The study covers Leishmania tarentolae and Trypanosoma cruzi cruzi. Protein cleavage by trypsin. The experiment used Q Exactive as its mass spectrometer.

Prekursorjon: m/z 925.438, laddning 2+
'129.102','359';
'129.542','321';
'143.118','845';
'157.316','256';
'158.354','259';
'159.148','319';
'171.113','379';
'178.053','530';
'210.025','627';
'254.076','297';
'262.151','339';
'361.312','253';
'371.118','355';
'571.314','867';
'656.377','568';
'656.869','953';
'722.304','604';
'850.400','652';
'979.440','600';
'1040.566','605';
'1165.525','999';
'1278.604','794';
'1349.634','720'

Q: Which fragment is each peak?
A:
262.151,y2 +SR
722.304,y5 +YC(+57.02)H
850.400,y6 +K
979.440,y7 +E
1165.525,y8 +W
1278.604,y9 +L
1349.634,y10 +A
371.118,b4-17
143.118,internal GL-28
171.113,internal GL

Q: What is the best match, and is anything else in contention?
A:
- SNEGLALWEKYC(+57.02)HSR (secure)